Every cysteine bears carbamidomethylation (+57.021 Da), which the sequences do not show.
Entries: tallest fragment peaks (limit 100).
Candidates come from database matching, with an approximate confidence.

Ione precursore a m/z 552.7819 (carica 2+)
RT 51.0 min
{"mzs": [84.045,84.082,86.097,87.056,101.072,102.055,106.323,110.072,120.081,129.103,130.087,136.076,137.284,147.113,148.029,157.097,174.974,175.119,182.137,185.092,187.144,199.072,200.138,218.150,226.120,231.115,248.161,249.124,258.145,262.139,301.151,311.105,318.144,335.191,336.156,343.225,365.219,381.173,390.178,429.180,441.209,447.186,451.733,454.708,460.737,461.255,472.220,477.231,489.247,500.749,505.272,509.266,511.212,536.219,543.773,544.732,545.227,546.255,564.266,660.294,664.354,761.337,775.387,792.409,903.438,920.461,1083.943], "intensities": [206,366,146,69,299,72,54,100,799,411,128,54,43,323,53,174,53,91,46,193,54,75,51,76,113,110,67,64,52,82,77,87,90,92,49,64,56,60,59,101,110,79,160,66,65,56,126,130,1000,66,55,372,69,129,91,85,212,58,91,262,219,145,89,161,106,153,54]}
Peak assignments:
147.113: y1 +K
248.161: y2 +T
335.191: y3 +S
664.354: y6 +LSE
792.409: y7 +Q
920.461: y8 +Q
460.737: y8 2+
509.266: y9 2+ +P
185.092: b2 +SP
441.209: b4 +QQ
129.103: y1-H2O
130.087: y1-NH3
775.387: y7-NH3
903.438: y8-NH3
451.733: y8-H2O 2+
500.749: y9-NH3 2+
157.097: a2
543.773: prec-H2O 2+
84.045: imm. E-H2O
84.082: imm. K-NH3
86.097: imm. L/I
101.072: imm. Q
102.055: imm. E
Suggested sequence: SPQQLSESTK (0.99)
Theoretical neutral mass: 1103.5459 Da | Precursor error: +3.1 ppm | Cleavages seen: 7 of 9 | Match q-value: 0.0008 | Observed mass: 1103.549 Da

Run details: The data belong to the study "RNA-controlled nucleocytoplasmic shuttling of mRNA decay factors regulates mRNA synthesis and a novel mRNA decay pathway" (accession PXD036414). Organism of origin: Saccharomyces cerevisiae. Enzyme: trypsin. Fragmentation: HCD; instrument: Q Exactive.